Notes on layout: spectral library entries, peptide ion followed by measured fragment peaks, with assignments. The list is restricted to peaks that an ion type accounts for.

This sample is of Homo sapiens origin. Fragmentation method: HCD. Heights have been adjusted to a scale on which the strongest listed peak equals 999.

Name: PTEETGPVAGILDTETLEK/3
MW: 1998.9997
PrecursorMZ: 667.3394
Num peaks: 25
147.113 278 y1
171.113 161 a2
242.151 141 internal AGI
258.146 117 y2-H2O
389.239 140 y3
457.193 147 b4
490.290 235 y4
540.230 103 b5-H2O
597.253 149 b6-H2O
615.261 446 b6
619.325 113 y5
720.381 441 y6
783.389 124 a8
793.375 126 b8-H2O
811.386 329 b8
817.400 221 y7-H2O
835.404 881 y7
892.450 142 y17-H2O++
921.438 267 b10-H2O
930.469 128 y8-H2O
939.442 609 b10
948.490 999 y8
1052.520 109 b11
1118.598 300 y10
1189.628 137 y11
Match confidence: secure